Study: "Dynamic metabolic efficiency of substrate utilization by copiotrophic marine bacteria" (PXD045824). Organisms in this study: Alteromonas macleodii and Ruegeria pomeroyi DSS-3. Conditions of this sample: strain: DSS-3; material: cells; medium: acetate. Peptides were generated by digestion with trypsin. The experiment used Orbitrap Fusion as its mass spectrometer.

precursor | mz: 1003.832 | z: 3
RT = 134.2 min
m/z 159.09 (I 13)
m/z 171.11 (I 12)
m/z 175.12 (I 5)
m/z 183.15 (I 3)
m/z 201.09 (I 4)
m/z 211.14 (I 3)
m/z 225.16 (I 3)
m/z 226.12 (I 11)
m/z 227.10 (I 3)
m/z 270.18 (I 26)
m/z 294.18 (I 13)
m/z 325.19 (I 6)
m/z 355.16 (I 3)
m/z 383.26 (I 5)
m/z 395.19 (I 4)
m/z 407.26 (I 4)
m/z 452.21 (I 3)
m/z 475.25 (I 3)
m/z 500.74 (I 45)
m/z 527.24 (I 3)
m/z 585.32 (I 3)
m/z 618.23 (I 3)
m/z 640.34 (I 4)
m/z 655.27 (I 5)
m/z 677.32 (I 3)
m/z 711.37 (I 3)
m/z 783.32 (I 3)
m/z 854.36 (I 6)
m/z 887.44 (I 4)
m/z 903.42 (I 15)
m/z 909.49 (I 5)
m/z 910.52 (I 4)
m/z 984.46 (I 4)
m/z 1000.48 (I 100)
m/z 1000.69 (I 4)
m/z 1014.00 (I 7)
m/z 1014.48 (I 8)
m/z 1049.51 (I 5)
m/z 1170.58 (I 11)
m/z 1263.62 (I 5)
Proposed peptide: GLVISDPQVLAEC[Carbamidomethyl]WAEAGLPPEAMEQAK
Posterior probability: 90%
Modified residues: carbamidomethylation on C13
Monoisotopic mass: 3008.4623 Da
Explained intensity: 76%
From protein: 2-hydroxychromene-2-carboxylate isomerase (SPO0385, Q5LXG7)
Observed mass: 3008.474 Da
Residues whose order the peaks leave open: G1-L2, S5-D6, P7-V9, L10-A17, G18-L19, P21-E22, A23-M24, E25-K28
What each peak is:
m/z 159.09 (I 13) <imm W>
m/z 171.11 (I 12) <b2>
m/z 175.12 (I 5) <?>
m/z 183.15 (I 3) <internal-LP-CO>
m/z 201.09 (I 4) <internal-AE>
m/z 211.14 (I 3) <internal-LP>
m/z 225.16 (I 3) <?>
m/z 226.12 (I 11) <internal-PQ>
m/z 227.10 (I 3) <internal-PE>
m/z 270.18 (I 26) <b3>
m/z 294.18 (I 13) <?>
m/z 325.19 (I 6) <internal-PQV>
m/z 355.16 (I 3) <?>
m/z 383.26 (I 5) <b4>
m/z 395.19 (I 4) <internal-PPEA>
m/z 407.26 (I 4) <?>
m/z 452.21 (I 3) <y8^2>
m/z 475.25 (I 3) <y4>
m/z 500.74 (I 45) <y9^2>
m/z 527.24 (I 3) <?>
m/z 585.32 (I 3) <b6>
m/z 618.23 (I 3) <?>
m/z 640.34 (I 4) <?>
m/z 655.27 (I 5) <internal-PPEAME>
m/z 677.32 (I 3) <y6>
m/z 711.37 (I 3) <?>
m/z 783.32 (I 3) <?>
m/z 854.36 (I 6) <?>
m/z 887.44 (I 4) <?>
m/z 903.42 (I 15) <y8>
m/z 909.49 (I 5) <b9>
m/z 910.52 (I 4) <?>
m/z 984.46 (I 4) <?>
m/z 1000.48 (I 100) <y9>
m/z 1000.69 (I 4) <?>
m/z 1014.00 (I 7) <?>
m/z 1014.48 (I 8) <?>
m/z 1049.51 (I 5) <?>
m/z 1170.58 (I 11) <y11>
m/z 1263.62 (I 5) <?>